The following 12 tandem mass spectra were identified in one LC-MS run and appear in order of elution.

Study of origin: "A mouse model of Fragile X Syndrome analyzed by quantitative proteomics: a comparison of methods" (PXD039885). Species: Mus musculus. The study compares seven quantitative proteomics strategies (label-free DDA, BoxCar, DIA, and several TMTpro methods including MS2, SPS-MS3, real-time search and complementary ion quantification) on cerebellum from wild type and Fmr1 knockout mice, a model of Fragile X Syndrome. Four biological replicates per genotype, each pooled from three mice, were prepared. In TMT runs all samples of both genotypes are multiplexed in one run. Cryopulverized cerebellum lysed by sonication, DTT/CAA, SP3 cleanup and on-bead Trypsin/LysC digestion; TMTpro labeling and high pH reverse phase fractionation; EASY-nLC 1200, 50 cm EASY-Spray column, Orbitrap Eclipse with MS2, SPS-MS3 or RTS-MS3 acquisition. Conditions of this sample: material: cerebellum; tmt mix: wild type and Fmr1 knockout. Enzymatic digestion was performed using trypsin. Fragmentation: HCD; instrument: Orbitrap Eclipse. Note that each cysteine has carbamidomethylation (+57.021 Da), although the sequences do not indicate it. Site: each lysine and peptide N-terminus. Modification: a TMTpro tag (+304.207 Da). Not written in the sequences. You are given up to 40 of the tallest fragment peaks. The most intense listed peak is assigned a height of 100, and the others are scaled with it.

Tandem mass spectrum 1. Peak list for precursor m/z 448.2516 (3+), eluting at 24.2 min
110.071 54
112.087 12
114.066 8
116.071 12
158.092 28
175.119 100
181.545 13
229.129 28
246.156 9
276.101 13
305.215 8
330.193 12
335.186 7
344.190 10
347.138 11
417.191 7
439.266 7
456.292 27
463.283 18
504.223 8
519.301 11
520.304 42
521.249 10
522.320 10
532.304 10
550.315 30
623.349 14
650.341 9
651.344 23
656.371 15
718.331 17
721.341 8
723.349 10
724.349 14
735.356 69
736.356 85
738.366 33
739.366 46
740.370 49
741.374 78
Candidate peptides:
  TGSHAEPLAR | 99%
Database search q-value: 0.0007
Observed mass: 1341.733 Da
Peak annotations:
110.07: Imm-H
112.09: Imm-R-NH3
158.09: y1-NH3+
175.12: y1+
229.13: y2-NH3+
246.16: y2+
305.22: intact tag
335.19: b4-H2O++
344.19: b4++
439.27: y4-NH3+
456.29: y4+
463.28: b2+
522.32: a3+
532.30: b3-H2O+
550.32: b3+
656.37: y6+

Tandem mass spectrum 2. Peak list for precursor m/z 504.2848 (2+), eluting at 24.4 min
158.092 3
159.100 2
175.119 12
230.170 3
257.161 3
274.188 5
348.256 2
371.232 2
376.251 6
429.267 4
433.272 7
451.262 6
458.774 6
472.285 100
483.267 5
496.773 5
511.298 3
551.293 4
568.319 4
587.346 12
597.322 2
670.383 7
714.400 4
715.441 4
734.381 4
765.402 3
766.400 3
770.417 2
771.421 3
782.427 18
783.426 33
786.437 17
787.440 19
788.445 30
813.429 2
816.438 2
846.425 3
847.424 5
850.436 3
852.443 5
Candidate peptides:
  AGPGM(+15.99)VR | 90%
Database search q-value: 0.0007
Observed mass: 1006.555 Da
Peak annotations:
158.09: y1-NH3+
175.12: y1+
257.16: y2-NH3+
274.19: y2+
348.26: a1+
376.25: b1+
433.27: b2+
472.29: precursor-CH4SO++
511.30: y5-CH4SO+
568.32: y6-CH4SO+
587.35: b4+
670.38: b5-CH4SO+
734.38: b5+

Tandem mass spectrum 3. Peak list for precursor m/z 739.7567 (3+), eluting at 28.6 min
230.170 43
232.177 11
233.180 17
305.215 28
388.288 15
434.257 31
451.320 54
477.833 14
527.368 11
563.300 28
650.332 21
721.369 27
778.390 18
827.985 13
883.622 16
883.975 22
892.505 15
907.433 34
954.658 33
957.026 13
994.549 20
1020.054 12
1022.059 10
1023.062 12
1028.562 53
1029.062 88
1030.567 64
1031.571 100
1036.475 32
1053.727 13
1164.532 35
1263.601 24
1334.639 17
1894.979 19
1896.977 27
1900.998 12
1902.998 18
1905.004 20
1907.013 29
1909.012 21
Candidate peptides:
  EESAGEEQVAKK | 99%
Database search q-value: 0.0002
Observed mass: 2216.248 Da
Peak annotations:
305.22: intact tag
434.26: b1+
451.32: y1+
477.83: y3++
527.37: y4++
563.30: b2+
650.33: b3+
721.37: b4+
778.39: b5+
827.99: y10++
883.62: y2+
883.98: b11++
892.51: y11++
907.43: b6+
954.66: y3+
1036.48: b7+
1053.73: y4+
1164.53: b8+
1263.60: b9+
1334.64: b10+

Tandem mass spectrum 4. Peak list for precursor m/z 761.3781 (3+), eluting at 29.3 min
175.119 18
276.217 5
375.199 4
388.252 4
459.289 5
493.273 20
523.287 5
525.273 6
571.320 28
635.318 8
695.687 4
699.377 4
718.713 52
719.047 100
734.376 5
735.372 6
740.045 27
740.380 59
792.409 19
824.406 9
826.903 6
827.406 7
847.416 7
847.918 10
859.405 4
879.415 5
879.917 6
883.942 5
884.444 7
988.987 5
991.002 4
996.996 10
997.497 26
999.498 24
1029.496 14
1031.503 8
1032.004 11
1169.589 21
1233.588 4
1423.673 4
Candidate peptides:
  M(+15.99)APSRADGLGGQADLM(+15.99)AER | 90%
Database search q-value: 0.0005
Observed mass: 2281.112 Da
Peak annotations:
175.12: y1+
375.20: y3+
459.29: b2-CH4SO+
523.29: b2+
525.27: b7++
571.32: y5-CH4SO+
635.32: y5+
740.05: precursor-CH4SO+++
740.38: precursor-CH4SO+++ 13C
824.41: b14++
1169.59: y12-CH4SO+
1233.59: y12+

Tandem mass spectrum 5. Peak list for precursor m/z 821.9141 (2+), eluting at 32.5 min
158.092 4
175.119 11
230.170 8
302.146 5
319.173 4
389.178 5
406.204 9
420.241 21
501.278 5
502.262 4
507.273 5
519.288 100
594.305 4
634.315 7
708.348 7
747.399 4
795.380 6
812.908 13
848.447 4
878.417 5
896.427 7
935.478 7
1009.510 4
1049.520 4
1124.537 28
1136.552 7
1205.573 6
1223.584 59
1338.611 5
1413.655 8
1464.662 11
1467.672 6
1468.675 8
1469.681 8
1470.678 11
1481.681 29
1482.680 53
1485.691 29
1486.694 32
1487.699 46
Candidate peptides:
  DSSNSTLDLSGSR | 99%
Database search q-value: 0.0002
Observed mass: 1641.814 Da
Peak annotations:
158.09: y1-NH3+
175.12: y1+
302.15: y3-NH3+
319.17: y3+
389.18: y4-NH3+
406.20: y4+
420.24: b1+
501.28: y5-H2O+
502.26: y5-NH3+
507.27: b2+
519.29: y5+
594.31: b3+
634.32: y6+
708.35: b4+
747.40: y7+
795.38: b5+
812.91: precursor-H2O++
848.45: y8+
878.42: b6-H2O+
896.43: b6+
935.48: y9+
1009.51: b7+
1049.52: y10+
1124.54: b8+
1136.55: y11+
1205.57: y12-H2O+
1223.58: y12+

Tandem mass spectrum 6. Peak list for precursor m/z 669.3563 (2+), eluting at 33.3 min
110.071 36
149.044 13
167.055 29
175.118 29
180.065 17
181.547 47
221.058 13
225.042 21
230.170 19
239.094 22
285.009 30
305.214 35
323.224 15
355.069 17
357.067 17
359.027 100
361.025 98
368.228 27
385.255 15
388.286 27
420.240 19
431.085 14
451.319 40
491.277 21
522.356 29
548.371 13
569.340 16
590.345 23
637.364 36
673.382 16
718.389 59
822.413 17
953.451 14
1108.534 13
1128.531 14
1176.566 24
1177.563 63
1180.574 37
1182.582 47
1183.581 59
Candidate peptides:
  AEDTTMPIR | 90%
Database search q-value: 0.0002
Observed mass: 1336.698 Da
Peak annotations:
175.12: y1+
305.21: intact tag
368.23: y3-NH3+
385.26: y3+
718.39: y6+
822.41: b5+
953.45: b6+

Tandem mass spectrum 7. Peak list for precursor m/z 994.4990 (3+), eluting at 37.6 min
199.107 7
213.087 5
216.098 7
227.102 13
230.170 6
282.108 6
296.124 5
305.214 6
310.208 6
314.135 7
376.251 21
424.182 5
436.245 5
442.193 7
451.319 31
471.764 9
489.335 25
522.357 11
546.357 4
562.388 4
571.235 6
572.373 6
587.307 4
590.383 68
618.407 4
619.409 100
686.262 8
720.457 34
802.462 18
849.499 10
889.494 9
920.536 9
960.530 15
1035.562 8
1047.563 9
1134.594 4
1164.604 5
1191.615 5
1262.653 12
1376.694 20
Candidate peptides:
  ALTPDSASSGANPESQEDAETPAK | 99%
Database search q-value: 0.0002
Observed mass: 2980.475 Da
Peak annotations:
199.11: int(TP)
213.09: int(PD)
216.10: int(SQ)
227.10: int(PE)
296.12: int(TPD-H2O)
305.21: intact tag
310.21: y3++
314.14: int(TPD)
376.25: b1+
442.19: int(PESQ)
451.32: y1+
489.34: b2+
522.36: y2+
562.39: a3+
571.24: int(PESQE)
572.37: b3-H2O+
590.38: b3+
619.41: y3+
686.26: int(PESQED)
720.46: y4+
802.46: b5+
849.50: y5+
889.49: b6+
920.54: y6+
960.53: b7+
1035.56: y7+
1047.56: b8+
1134.59: b9+
1164.60: y8+
1191.62: b10+
1262.65: b11+
1376.69: b12+

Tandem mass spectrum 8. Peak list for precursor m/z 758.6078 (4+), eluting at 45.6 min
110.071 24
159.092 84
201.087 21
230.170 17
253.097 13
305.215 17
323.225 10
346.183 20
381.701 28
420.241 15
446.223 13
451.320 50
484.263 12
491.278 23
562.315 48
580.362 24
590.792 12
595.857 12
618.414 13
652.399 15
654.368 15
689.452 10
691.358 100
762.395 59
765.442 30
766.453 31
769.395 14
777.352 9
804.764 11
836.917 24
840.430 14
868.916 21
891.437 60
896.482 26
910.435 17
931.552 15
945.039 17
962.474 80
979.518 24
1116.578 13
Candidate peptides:
  DAAEAEAWM(+15.99)GEQELHM(+15.99)MGQEK | 95%
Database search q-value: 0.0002
Observed mass: 3030.402 Da
Peak annotations:
110.07: Imm-H
159.09: Imm-W
201.09: int(AE)
305.22: intact tag
420.24: b1+
451.32: y1+
491.28: b2+
562.32: b3+
580.36: y2+
590.79: y7++
691.36: b4+
762.40: b5+
765.44: y4+
836.92: y12-CH4SO++
868.92: y12++
891.44: b6+
896.48: y5+
962.47: b7+
979.52: y6-CH4SO+
1116.58: y7-CH4SO+

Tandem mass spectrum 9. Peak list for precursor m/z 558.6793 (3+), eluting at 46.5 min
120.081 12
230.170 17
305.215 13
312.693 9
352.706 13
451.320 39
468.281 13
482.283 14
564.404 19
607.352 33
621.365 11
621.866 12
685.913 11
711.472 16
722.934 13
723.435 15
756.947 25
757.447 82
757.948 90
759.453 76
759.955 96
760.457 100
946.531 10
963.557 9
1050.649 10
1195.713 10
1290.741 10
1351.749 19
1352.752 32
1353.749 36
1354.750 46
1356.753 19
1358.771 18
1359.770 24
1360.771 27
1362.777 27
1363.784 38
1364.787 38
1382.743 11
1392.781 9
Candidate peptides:
  YRPLEFLK | 99%
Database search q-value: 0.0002
Observed mass: 1673.016 Da
Peak annotations:
120.08: Imm-F
305.22: intact tag
312.69: b2++
352.71: b3-NH3++
451.32: y1+
468.28: b1+
482.28: b5++
564.40: y2+
607.35: b2-NH3+
711.47: y3+
946.53: b5-NH3+
963.56: b5+
1050.65: y6+

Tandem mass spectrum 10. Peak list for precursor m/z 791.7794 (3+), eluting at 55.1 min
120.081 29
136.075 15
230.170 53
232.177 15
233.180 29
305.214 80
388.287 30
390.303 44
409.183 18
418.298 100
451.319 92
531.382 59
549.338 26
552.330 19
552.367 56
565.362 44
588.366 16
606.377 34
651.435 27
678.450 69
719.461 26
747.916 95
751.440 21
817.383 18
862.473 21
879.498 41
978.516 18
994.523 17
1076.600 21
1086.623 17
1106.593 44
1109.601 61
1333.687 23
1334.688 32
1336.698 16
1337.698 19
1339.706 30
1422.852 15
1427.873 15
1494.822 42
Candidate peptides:
  ILFPGRDYIDQWNK | 99%
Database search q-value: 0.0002
Observed mass: 2372.316 Da
Peak annotations:
120.08: Imm-F
136.08: Imm-Y
305.21: intact tag
390.30: a1+
418.30: b1+
451.32: y1+
531.38: b2+
552.33: b7++
565.36: y2+
678.45: b3+
747.92: b10++
751.44: y3+
862.47: y4-NH3+
879.50: y4+
978.52: y13++
994.52: y5+
1086.62: b7-NH3+
1494.82: b10+

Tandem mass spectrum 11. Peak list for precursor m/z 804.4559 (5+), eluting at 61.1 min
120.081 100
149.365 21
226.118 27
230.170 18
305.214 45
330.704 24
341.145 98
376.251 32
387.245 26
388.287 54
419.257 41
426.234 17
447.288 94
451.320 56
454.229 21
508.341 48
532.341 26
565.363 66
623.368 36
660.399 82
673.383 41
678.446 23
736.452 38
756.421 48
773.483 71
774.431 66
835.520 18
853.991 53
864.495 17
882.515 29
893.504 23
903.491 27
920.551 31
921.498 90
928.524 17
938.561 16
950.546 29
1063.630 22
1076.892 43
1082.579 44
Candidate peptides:
  AAPETFPQDIFSTGLKPVGGPVHLDVLDGK | 90%
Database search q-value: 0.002
Observed mass: 4017.243 Da
Peak annotations:
120.08: Imm-F
226.12: int(PQ)
305.21: intact tag
341.15: int(PQD)
376.25: b1+
447.29: b2+
451.32: y1+
454.23: int(PQDI)
508.34: y2+
623.37: y3+
673.38: b4+
736.45: y4+
756.42: b5-H2O+
774.43: b5+
835.52: y5+
853.99: y14++
893.50: a6+
903.49: b6-H2O+
921.50: b6+
950.55: y6+
1063.63: y7+

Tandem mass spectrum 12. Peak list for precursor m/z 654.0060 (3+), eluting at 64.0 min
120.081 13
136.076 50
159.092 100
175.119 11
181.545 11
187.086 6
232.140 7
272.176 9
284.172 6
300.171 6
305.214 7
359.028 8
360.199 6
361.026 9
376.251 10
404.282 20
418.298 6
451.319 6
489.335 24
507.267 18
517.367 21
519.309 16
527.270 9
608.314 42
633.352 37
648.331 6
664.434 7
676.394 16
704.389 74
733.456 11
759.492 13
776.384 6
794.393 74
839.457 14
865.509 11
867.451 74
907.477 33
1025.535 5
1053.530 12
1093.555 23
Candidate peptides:
  VDNAYWLWTFQGR | 99%
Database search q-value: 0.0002
Observed mass: 1958.996 Da
Peak annotations:
120.08: Imm-F
136.08: Imm-Y
159.09: Imm-W
175.12: y1+
232.14: y2+
272.18: int(WL-CO)
300.17: int(WL)
305.21: intact tag
360.20: y3+
404.28: b1+
507.27: y4+
519.31: b2+
608.31: y5+
633.35: b3+
648.33: precursor-NH3+++
676.39: a4+
704.39: b4+
776.38: y6-H2O+
794.39: y6+
839.46: a5+
867.45: b5+
907.48: y7+
1025.54: a6+
1053.53: b6+
1093.56: y8+